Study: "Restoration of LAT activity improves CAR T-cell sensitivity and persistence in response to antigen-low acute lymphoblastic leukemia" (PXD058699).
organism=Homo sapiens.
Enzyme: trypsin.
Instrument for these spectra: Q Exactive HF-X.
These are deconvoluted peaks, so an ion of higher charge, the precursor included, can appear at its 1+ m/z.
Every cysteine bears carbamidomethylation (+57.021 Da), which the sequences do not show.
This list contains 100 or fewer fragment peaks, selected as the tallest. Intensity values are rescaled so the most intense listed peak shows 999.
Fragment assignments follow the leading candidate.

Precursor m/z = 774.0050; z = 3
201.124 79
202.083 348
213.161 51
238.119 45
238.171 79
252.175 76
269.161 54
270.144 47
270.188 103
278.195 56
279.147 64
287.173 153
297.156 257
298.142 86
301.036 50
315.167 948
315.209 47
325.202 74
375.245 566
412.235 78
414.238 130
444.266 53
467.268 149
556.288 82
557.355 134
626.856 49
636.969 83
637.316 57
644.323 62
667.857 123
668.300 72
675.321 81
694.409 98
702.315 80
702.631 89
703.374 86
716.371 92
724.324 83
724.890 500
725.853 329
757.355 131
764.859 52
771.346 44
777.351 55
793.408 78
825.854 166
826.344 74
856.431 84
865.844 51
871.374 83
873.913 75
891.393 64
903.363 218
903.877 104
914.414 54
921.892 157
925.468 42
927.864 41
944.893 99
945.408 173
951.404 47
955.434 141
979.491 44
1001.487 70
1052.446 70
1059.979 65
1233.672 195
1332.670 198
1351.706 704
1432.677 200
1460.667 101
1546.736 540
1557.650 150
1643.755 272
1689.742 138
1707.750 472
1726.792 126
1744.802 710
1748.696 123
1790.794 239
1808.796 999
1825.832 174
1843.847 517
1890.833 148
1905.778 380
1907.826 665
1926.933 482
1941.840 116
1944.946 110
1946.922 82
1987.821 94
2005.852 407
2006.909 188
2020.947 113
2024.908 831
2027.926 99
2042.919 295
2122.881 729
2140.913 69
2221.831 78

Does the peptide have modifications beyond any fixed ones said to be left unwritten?
Yes, the peptide has a heavy SILAC label on R11, oxidation on M12, phosphorylation on S13 and a SILAC label on K22.

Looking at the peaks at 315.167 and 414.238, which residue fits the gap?
The distance between the peaks is 99.071, which fits the residue mass of valine (V), 99.068.

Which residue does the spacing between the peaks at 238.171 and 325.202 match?
The separation is 87.031, consistent with serine (S) at residue mass 87.032.

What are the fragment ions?
y2: 238.171
y3: 325.202
y4: 412.235
y6: 556.288
y8: 757.355
y9: 856.431
y13^2: 724.324
y16: 1748.696
y17^2: 903.363
y19: 2005.852
y20^2: 1059.979
b2: 202.083
b3: 315.167
b4: 414.238
y10-H3PO4: 925.468
y13-H3PO4^2: 675.321
y16-H3PO4^2: 825.854
y16-H2O^2: 865.844
y17-H3PO4: 1707.750
y17-CH4SO^2: 871.374
y18-H3PO4: 1808.796
y18-H2O^2: 944.893
y19-CH4SO: 1941.840
y19-H2O: 1987.821
y20-H3PO4: 2020.947
b3-H2O: 297.156
b3-NH3: 298.142
a3: 287.173

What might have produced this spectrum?
* NSLVTGGEDDR(+6)M(ox)S(ph)VNSGSSSSK(+4)	strong, 95%

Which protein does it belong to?
Cohesin subunit SA-1 (STAG1, Q8WVM7), residues 1050 to 1071.